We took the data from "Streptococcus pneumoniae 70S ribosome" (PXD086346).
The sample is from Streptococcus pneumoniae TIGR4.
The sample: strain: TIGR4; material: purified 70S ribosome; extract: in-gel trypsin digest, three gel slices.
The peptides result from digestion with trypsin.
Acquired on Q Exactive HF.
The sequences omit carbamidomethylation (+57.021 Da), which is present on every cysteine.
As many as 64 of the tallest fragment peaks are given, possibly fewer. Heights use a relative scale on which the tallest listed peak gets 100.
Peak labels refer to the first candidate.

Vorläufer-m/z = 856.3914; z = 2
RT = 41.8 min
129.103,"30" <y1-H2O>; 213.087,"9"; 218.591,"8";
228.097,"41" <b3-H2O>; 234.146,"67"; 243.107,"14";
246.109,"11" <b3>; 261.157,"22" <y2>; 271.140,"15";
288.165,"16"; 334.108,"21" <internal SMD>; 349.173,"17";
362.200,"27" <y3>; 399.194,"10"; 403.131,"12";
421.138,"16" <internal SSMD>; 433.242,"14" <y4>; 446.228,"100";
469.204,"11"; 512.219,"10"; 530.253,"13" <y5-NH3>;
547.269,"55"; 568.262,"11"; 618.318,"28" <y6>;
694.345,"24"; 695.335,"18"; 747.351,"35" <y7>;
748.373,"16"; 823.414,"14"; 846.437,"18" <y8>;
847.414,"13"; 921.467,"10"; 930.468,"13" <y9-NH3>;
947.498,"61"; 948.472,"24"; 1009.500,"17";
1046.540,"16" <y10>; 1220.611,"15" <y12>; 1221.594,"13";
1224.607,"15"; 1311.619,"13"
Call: ASSMDSSVTVEANATNK
Match probability: 99%
PTMs: none
Formula: C67H114N20O30S
Theoretical neutral mass: 1710.7730 Da
Precursor mass error: -2.8 ppm
Bonds covered: 9 of 16
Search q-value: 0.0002
From protein: Oligopeptide transport system permease protein AmiC (amiC, P0A4M7)
Position in protein: 79-95
Precursor neutral mass: 1710.768 Da
Likely interfering peptide: VGNQSSQSVQFTPDSK, charge 2, m/z 854.91; its peaks: 234.146: y2 | 271.140: b3 | 349.173: y3 | 446.228: y4 | 547.269: y5 | 694.345: y6 | 921.467: y8